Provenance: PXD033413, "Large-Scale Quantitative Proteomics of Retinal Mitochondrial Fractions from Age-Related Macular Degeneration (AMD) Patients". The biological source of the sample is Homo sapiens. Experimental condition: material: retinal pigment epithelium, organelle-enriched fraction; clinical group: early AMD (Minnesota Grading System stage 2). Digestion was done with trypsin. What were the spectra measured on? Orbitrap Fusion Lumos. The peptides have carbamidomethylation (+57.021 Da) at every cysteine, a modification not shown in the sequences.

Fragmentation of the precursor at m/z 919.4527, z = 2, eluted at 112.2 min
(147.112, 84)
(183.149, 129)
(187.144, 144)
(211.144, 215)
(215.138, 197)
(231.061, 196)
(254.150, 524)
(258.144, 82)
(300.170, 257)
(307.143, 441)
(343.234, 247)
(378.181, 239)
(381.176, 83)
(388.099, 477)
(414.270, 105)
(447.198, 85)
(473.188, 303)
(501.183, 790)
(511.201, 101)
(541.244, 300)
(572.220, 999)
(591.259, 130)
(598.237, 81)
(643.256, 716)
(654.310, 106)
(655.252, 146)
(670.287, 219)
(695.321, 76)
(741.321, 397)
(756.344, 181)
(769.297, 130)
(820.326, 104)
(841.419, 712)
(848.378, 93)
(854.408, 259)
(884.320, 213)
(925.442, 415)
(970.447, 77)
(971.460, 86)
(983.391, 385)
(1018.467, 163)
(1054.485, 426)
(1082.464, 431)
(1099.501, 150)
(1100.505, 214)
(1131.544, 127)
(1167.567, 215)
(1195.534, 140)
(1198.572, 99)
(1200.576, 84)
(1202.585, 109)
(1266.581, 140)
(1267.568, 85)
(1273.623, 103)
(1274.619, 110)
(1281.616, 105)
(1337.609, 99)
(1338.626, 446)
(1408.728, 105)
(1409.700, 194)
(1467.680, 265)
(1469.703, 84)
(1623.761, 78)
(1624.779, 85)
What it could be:
* LTGVEGNLEALAEYACK: firm
PTMs: only the fixed ones; Calculated mass: 1836.8928 Da; Error: -1.0 ppm; Matched intensity: 34%; Cleavages seen: 14 of 16; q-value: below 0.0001; Source protein: Alpha-catulin (CTNNAL1, Q9UBT7); Taxon: Homo sapiens; Precursor neutral mass: 1836.891 Da; Residues whose order the peaks leave open: L1-T2, G3-V4
Peak assignments: 147.112 -> y1, 187.144 -> a2, 215.138 -> b2, 254.150 -> b3-H2O, 258.144 -> TGV internal, 307.143 -> y2, 378.181 -> y3, 541.244 -> y4, 654.310 -> b7-NH3, 670.287 -> y5, 741.321 -> y6, 854.408 -> y7, 925.442 -> y8, 1054.485 -> y9, 1167.567 -> y10, 1281.616 -> y11, 1338.626 -> y12, 1467.680 -> y13, 1623.761 -> y15